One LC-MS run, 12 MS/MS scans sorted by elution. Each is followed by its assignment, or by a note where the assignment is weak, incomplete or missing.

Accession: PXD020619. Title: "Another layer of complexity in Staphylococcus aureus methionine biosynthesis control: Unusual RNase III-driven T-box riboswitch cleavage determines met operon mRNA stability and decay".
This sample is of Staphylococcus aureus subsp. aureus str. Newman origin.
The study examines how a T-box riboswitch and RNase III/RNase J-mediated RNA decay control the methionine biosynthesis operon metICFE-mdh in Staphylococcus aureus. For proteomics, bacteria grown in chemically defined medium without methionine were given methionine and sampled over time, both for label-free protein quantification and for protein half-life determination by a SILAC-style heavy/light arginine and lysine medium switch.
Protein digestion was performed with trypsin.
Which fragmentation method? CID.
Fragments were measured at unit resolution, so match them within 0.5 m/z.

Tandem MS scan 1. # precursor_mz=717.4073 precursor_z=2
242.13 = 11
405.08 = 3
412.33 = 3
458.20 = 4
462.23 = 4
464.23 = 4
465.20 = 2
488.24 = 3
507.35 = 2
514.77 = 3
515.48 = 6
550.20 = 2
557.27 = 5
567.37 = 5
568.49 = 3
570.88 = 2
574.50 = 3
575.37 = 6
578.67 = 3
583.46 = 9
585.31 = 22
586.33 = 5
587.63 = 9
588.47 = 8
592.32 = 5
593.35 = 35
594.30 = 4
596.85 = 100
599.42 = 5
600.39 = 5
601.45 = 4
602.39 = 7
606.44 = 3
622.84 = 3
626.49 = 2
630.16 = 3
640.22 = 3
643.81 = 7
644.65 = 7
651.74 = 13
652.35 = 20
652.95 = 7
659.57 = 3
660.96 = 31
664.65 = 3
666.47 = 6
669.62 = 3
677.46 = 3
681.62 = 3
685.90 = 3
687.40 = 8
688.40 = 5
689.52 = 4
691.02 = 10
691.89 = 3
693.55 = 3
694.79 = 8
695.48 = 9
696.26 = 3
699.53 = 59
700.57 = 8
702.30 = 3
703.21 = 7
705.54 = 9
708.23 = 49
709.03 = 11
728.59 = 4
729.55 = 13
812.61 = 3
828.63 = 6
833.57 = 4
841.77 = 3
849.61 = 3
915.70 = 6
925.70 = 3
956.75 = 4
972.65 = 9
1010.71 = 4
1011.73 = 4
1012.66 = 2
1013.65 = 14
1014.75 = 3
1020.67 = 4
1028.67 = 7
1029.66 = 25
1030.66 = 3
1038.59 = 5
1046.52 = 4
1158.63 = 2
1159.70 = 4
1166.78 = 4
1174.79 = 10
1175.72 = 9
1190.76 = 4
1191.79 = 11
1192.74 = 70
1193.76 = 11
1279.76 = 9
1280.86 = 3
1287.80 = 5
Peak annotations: 242.13: b2, 462.23: b4, 575.37: y5-18, 593.35: y5, 594.30: y5 iso1, 596.85: y11^2, 606.44: b6, 660.96: y12^2, 677.46: a7, 687.40: b7-18, 705.54: b7, 708.23: precursor-18^2, 729.55: y6, 828.63: y7, 915.70: y8, 972.65: y9, 1011.73: y10-18, 1029.66: y10, 1030.66: y10 iso1, 1166.78: b11, 1174.79: y11-18, 1192.74: y11, 1193.76: y11 iso1, 1279.76: b12, 1280.86: b12 iso1
Best hit: IQYGGSVK[Label:13C(6)15N(2)]PNNIK[Label:13C(6)15N(2)]
Chance of being right: 99%

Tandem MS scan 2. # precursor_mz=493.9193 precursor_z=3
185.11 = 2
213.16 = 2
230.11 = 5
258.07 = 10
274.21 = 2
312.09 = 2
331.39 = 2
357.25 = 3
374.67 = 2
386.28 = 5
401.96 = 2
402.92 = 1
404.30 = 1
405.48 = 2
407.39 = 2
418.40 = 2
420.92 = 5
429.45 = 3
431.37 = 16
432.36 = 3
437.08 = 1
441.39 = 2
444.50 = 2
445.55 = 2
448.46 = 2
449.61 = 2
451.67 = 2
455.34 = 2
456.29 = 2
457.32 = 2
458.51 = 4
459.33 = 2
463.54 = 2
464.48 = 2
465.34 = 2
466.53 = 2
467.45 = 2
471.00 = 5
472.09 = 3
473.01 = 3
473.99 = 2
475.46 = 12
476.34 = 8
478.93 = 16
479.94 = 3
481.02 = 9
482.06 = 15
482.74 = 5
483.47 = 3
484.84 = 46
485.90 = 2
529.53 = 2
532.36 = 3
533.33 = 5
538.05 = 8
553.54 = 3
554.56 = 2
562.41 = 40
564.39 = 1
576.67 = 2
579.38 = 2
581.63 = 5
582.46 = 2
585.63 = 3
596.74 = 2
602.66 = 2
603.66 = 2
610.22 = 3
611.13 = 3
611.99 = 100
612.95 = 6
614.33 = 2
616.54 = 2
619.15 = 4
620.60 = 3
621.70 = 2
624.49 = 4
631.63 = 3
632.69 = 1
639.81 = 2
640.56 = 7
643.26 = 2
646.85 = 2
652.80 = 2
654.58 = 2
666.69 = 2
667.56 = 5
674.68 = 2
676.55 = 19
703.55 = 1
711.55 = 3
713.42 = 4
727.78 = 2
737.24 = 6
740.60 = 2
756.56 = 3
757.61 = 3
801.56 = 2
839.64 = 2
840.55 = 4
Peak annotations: 230.11: a2, 258.07: b2, 357.25: b3, 431.37: y8^2, 481.02: y9^2, 533.33: y5, 562.41: y10^2, 611.99: y11^2, 676.55: y12^2
Best hit: [Carbamidomethyl]-AEVYVLSKDEGGR
Chance of being right: 80%
Also possible: anything else 20%

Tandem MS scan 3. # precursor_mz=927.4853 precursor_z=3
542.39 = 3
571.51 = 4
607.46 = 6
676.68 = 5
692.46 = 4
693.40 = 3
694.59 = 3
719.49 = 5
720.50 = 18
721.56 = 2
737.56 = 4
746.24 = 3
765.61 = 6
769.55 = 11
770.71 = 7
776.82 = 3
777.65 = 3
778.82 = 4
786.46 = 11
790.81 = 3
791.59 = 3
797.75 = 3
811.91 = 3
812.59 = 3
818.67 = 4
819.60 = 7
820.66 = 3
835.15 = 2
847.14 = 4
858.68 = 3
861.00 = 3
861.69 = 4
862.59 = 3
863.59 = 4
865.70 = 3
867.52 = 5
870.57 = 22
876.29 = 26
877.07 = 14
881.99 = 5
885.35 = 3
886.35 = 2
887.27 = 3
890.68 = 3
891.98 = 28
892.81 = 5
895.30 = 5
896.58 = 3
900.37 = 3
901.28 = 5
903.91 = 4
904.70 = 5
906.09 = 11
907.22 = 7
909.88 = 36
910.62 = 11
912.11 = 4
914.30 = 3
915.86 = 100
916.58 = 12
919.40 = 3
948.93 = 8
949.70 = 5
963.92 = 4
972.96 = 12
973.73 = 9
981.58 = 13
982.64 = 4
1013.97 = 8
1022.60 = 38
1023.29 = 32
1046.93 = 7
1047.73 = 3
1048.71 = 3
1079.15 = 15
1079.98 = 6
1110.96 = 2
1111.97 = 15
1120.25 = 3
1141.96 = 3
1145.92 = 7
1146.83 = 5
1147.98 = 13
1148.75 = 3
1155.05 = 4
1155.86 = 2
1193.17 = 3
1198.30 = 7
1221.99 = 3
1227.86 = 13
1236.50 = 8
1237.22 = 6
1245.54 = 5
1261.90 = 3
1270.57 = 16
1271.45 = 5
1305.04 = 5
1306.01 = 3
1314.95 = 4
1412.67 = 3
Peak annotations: 542.39: y4, 867.52: y7, 876.29: b24^3, 891.98: b17-17^2 or b17-18^2, 972.96: y17^2, 981.58: y8, 982.64: y8 iso1, 1022.60: y18^2, 1079.15: y19^2, 1147.98: y20^2, 1236.50: b23-18^2 or b23-17^2, 1270.57: y23^2, 1412.67: y12
Best hit: QLGSTHIVVGR[Label:13C(6)15N(4)]PITQSDNPVESYHK[Label:13C(6)15N(2)]
Chance of being right: 99%

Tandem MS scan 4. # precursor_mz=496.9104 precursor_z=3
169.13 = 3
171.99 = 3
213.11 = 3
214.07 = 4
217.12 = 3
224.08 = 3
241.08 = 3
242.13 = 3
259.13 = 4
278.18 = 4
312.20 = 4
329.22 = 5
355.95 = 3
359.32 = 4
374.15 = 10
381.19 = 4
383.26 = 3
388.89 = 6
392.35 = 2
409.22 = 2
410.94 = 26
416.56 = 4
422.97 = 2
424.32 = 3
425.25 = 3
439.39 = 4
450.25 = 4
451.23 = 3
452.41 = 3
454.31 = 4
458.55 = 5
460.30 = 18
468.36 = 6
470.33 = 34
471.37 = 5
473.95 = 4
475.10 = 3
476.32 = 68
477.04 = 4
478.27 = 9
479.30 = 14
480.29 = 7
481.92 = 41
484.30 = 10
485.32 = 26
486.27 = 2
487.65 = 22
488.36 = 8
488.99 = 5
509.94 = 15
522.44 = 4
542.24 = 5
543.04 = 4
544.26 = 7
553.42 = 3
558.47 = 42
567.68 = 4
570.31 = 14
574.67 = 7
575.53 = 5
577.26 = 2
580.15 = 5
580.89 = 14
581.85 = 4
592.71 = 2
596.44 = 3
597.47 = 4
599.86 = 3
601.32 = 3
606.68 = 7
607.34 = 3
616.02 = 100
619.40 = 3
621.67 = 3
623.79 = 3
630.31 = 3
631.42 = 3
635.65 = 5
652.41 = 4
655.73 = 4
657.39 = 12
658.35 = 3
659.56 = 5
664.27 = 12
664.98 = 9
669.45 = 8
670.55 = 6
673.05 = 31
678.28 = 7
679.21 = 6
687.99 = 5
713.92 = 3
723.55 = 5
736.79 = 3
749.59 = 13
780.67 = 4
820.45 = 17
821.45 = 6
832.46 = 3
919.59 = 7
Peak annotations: 259.13: b2, 278.18: y2, 374.15: b3, 410.94: y6^2, 460.30: y7^2, 509.94: y8^2, 544.26: y4, 558.47: y9^2, 570.31: b5, 616.02: y10^2, 657.39: y5, 658.35: y5 iso1, 669.45: b6, 673.05: y11^2, 820.45: y6, 821.45: y6 iso1, 832.46: b7, 919.59: y7
Best hit: [Carbamidomethyl]-SNDPVVYLEHMK
Chance of being right: 85%
Also possible: anything else 15%

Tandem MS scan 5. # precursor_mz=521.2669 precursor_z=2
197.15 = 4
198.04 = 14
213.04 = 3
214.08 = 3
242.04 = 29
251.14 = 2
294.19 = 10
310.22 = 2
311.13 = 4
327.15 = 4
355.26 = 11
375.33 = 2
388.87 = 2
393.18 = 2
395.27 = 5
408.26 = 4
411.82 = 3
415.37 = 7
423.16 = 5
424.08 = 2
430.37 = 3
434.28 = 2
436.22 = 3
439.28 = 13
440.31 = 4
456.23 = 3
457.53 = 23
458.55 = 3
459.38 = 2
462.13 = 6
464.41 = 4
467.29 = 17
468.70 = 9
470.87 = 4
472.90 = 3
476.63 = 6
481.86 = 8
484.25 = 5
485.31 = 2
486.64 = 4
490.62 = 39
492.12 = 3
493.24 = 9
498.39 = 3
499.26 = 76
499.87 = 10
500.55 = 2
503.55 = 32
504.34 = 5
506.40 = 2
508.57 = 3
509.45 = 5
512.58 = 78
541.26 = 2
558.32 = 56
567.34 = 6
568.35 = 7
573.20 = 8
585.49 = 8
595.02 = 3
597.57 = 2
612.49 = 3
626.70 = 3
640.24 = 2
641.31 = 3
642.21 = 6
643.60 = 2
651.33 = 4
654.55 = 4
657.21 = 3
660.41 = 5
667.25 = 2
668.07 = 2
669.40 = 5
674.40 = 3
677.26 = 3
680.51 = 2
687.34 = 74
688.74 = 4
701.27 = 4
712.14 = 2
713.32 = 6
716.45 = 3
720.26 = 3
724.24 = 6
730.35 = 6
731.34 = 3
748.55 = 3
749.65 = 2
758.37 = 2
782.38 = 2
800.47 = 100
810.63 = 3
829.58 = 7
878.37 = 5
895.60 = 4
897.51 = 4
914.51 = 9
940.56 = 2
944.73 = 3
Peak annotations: 242.04: b2, 294.19: y2, 355.26: b3, 439.28: y3-18, 467.29: b4-17, 484.25: b4, 485.31: b4 iso1, 512.58: precursor-18^2, 541.26: y4-17, 558.32: y4, 567.34: b5-18, 585.49: b5, 669.40: y5-18, 687.34: y5, 730.35: b6-18, 800.47: y6, 897.51: y7-17, 914.51: y7
Best hit: [Delta:H(2)C(2)]-TNLETYFK
Chance of being right: 80%
Also possible: anything else 20%

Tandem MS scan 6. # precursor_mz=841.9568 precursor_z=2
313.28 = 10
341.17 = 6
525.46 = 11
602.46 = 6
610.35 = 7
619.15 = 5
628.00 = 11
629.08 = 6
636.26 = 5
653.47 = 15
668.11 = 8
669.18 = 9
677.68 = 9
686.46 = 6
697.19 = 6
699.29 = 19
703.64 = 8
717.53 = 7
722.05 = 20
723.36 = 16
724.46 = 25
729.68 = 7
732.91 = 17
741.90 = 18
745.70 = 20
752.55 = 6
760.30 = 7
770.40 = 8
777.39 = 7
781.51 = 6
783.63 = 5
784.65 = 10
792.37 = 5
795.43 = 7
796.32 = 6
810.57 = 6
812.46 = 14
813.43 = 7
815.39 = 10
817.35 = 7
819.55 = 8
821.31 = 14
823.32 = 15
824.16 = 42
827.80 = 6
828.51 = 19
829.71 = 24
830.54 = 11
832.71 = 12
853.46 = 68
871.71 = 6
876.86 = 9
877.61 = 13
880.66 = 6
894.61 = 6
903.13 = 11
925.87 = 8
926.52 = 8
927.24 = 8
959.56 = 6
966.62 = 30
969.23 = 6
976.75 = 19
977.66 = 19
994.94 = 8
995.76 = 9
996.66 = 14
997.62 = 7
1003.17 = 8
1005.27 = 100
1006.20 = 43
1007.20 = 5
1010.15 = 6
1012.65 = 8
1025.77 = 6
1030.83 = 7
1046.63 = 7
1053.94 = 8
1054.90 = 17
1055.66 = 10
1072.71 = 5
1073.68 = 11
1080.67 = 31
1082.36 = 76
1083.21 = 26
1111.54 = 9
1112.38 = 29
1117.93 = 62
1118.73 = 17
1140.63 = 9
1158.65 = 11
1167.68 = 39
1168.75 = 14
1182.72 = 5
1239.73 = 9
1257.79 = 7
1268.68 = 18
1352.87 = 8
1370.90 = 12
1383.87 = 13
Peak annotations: 313.28: y3, 525.46: y5, 653.47: y6, 699.29: b7-18, 724.46: y7, 741.90: y14^2, 812.46: b8-18, 853.46: y8, 959.56: b9, 966.62: y9, 1012.65: b10-18, 1080.67: y10, 1140.63: b11-18, 1158.65: b11, 1167.68: y11, 1168.75: y11 iso1, 1239.73: b12-18, 1257.79: b12, 1268.68: y12, 1383.87: y13
Best hit: LSVDTSNIEAQVLSAK[Label:13C(6)15N(2)]
Chance of being right: 99%

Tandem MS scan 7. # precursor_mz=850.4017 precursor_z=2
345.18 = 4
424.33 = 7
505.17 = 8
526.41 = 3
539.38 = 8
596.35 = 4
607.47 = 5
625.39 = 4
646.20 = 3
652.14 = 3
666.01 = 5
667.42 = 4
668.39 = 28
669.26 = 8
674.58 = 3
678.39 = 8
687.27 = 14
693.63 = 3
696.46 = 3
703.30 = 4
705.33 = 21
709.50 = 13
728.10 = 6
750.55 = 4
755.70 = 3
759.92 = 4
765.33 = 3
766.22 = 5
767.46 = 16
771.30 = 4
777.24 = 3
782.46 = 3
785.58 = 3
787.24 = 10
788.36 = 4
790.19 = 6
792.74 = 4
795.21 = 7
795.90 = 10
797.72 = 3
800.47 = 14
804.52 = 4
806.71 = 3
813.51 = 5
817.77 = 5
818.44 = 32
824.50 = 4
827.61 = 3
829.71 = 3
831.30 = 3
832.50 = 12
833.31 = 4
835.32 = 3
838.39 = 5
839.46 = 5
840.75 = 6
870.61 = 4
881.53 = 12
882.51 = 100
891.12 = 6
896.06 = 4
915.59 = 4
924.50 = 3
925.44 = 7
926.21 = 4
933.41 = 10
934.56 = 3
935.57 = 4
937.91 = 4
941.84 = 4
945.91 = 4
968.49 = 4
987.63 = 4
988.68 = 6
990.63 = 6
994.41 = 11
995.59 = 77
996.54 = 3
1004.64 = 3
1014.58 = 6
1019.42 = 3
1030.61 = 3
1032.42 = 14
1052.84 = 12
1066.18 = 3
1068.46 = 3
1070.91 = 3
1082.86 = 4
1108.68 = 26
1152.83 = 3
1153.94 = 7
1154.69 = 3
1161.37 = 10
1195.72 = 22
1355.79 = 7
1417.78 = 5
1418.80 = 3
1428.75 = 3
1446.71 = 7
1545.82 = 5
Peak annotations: 345.18: b4, 424.33: y4, 505.17: b5, 539.38: y5, 668.39: y6, 669.26: y6 iso1, 678.39: y12^2, 687.27: b7-18, 705.33: b7, 750.55: y7-17, 767.46: y7, 800.47: b8-18, 818.44: b8, 882.51: y8, 933.41: b9, 934.56: b9 iso1, 995.59: y9, 996.54: y9 iso1, 1032.42: b10, 1108.68: y10, 1161.37: b11, 1195.72: y11, 1355.79: y12, 1446.71: b14, 1545.82: b15
Best hit: DGGDC[Carbamidomethyl]SLIDVEDGIVK[Label:13C(6)15N(2)]
Chance of being right: 99%

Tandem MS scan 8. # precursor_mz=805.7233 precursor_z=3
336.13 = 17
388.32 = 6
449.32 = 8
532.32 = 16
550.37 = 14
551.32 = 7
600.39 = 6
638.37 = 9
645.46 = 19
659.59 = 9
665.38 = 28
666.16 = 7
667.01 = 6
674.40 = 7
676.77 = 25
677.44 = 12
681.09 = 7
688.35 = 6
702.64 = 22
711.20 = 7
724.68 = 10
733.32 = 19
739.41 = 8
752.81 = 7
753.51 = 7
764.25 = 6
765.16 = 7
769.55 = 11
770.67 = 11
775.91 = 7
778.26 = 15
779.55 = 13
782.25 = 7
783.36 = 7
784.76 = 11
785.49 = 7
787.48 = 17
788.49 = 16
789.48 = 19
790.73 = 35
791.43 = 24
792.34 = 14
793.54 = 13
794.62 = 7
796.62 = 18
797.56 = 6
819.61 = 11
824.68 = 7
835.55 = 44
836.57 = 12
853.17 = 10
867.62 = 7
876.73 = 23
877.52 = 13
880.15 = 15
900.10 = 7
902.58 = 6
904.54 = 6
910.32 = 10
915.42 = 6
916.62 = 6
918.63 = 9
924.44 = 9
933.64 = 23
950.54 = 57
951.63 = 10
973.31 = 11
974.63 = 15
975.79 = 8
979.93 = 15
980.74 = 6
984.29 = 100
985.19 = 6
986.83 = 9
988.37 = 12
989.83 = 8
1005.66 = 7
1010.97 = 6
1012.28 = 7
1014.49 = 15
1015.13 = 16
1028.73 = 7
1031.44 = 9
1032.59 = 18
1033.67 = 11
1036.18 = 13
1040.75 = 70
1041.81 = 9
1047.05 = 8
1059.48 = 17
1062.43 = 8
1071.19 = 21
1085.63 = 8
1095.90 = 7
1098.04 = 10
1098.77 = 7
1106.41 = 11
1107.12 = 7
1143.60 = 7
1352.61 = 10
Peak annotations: 336.13: b2, 388.32: y4, 449.32: b3, 532.32: y10^2 or b4-18, 550.37: b4, 665.38: y6, 676.77: b11^2, 733.32: b12^2, 790.73: b13^2, 819.61: b14^2, 835.55: y8, 836.57: y8 iso1, 933.64: y17^2, 950.54: y9, 951.63: y9 iso1, 984.29: y18^2, 1014.49: b17^2, 1040.75: y19^2, 1071.19: b18^2, 1352.61: b11
Best hit: [Carbamidomethyl]-YDITIEKDSDDLDGLNYLAGK
Chance of being right: 70%
Also possible: anything else 30%

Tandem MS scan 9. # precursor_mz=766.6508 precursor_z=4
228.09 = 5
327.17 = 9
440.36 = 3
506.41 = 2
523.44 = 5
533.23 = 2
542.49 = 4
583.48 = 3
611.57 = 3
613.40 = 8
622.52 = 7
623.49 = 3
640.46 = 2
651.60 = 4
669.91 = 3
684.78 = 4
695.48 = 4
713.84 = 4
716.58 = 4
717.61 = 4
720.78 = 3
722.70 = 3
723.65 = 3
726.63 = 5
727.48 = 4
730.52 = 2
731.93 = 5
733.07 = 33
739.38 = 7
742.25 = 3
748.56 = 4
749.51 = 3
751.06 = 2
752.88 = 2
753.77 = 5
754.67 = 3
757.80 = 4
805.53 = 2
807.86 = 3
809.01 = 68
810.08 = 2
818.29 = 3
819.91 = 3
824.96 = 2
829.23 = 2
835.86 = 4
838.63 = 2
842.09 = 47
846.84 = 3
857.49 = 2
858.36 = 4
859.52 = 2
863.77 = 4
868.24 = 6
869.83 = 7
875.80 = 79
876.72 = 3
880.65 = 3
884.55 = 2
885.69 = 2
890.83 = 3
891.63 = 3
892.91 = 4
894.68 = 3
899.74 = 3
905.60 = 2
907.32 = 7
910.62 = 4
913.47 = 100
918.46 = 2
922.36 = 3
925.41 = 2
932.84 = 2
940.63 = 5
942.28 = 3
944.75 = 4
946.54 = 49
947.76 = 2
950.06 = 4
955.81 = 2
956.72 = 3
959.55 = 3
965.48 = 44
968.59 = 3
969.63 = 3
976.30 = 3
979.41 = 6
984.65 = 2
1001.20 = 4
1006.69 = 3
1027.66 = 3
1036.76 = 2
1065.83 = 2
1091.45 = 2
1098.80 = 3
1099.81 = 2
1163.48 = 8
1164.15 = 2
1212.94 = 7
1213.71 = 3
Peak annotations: 228.09: b2, 327.17: b3, 440.36: b4, 613.40: y6, 733.07: y21^3, 739.38: b7, 809.01: y23^3, 842.09: y24^3, 875.80: y25^3, 913.47: y26^3, 925.41: b9, 946.54: y27^3, 965.48: y28^3, 1163.48: y22^2
Best hit: [Carbamidomethyl]-IGVLTVVEGSTDEEAARDVAMHIAAINPK
Chance of being right: 70%
Also possible: anything else 30%

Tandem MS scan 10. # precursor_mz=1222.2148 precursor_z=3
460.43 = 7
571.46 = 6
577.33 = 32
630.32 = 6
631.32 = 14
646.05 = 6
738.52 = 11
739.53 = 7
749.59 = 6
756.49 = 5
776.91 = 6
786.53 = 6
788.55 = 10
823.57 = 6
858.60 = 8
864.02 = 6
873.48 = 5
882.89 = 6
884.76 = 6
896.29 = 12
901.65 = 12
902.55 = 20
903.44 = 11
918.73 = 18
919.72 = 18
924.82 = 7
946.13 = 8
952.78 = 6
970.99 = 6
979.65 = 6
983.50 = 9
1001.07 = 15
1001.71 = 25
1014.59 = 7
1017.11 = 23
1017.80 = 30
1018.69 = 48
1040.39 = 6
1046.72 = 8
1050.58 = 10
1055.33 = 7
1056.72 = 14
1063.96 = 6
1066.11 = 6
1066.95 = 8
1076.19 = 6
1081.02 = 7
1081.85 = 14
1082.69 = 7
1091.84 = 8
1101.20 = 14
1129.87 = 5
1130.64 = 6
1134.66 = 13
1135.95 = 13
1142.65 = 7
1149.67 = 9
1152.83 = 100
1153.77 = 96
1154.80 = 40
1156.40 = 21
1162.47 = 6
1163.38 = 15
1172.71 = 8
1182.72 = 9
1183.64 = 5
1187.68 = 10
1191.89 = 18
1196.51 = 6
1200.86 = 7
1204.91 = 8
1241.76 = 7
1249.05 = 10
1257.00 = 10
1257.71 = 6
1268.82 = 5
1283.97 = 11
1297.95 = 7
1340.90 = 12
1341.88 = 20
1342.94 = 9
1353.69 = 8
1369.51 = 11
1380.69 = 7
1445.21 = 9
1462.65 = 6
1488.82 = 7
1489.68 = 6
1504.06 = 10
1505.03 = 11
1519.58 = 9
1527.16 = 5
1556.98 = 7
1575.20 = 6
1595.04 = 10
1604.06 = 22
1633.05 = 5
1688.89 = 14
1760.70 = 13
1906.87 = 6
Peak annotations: 460.43: y4, 630.32: y6, 873.48: y17^2, 1081.02: b19^2, 1134.66: y12-18, 1152.83: y12, 1162.47: b20^2, 1340.90: y14, 1353.69: b24^2
Best hit: AQGNDEAHEMDEDYIEALEYGMPPTGGLGIGIDR via the M+1 peak
Chance of being right: 85%
Also possible: anything else 15%

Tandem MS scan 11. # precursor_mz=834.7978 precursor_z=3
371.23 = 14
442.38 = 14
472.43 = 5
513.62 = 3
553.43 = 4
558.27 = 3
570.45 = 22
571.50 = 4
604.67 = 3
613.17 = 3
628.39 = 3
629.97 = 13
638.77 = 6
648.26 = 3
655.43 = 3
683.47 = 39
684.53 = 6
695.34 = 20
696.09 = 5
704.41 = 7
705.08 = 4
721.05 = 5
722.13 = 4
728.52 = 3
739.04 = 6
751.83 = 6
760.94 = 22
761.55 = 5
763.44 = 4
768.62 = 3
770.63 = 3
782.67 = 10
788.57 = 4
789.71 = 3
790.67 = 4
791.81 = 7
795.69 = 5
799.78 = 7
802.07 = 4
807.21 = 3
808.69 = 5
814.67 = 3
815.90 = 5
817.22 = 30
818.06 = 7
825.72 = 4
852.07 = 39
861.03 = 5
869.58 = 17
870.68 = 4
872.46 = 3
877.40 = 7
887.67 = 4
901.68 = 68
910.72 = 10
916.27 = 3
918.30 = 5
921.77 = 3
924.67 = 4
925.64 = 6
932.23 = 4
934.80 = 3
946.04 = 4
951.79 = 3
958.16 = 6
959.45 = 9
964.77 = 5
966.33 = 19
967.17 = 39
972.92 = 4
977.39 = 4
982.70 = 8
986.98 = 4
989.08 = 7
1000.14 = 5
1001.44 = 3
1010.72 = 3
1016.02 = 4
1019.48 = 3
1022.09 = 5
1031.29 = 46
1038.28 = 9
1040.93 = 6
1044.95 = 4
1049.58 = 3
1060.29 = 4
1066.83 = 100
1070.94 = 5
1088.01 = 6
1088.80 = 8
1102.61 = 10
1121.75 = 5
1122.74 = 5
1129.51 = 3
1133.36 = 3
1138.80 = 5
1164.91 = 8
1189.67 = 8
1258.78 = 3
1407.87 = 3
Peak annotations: 371.23: b4 or y3, 442.38: y4, 570.45: y5, 571.50: y5 iso1, 629.97: b13-18^2, 683.47: y6, 684.53: y6 iso1, 695.34: b14-18^2, 704.41: b14^2, 760.94: b15^2, 782.67: y7, 817.22: b16^2, 852.07: b17-18^2, 861.03: b17^2, 869.58: y8, 870.68: y8 iso1, 901.68: b18-18^2, 910.72: b18^2, 959.45: b10-18, 967.17: b19^2, 982.70: y9, 1031.29: b20^2, 1066.83: y20^2 or b21^2, 1138.80: y22^2, 1164.91: b23^2, 1189.67: b12
Best hit: [Delta:H(2)C(2)]-TVGSLPSHDGLVSMLLSVLQAPVR
Chance of being right: 70%
Also possible: anything else 30%

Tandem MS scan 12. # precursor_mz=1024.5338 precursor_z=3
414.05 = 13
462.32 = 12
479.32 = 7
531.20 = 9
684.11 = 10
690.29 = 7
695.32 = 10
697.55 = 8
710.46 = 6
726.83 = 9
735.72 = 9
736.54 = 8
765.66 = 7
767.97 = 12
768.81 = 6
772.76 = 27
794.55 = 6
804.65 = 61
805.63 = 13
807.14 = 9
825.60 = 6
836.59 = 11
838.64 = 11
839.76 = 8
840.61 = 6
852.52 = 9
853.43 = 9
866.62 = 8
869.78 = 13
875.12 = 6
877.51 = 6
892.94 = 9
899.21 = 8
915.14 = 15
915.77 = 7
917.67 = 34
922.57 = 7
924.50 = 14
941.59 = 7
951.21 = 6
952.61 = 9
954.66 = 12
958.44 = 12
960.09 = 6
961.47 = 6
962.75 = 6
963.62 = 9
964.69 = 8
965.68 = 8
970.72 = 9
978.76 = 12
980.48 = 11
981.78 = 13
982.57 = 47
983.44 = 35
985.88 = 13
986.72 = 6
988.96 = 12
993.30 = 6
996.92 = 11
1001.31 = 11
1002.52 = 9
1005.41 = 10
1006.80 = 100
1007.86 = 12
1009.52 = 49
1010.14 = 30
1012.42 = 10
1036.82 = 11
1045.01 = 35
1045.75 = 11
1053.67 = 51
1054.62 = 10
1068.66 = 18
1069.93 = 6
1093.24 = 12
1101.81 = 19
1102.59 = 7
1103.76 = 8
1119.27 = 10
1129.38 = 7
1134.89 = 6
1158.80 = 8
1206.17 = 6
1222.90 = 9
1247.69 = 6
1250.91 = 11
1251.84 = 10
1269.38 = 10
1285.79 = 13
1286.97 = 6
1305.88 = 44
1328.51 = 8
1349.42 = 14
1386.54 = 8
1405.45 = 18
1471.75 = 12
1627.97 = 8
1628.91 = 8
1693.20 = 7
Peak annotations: 462.32: y4, 804.65: y7, 805.63: y7 iso1, 852.52: b8-17, 917.67: y8, 954.66: a9, 965.68: b9-17, 982.57: b9, 983.44: b9 iso1, 1009.52: y18^2, 1045.01: y19^2, 1053.67: b10, 1054.62: b10 iso1, 1068.66: b20-18^2, 1101.81: y20^2, 1103.76: y10, 1222.90: y22^2, 1250.91: y11, 1251.84: y11 iso1, 1386.54: y25^2, 1405.45: b26^2
Best hit: AVENVNEIIAPEIIEGEFSVLDQVSIDK via the M+1 peak
Chance of being right: 85%
Also possible: anything else 15%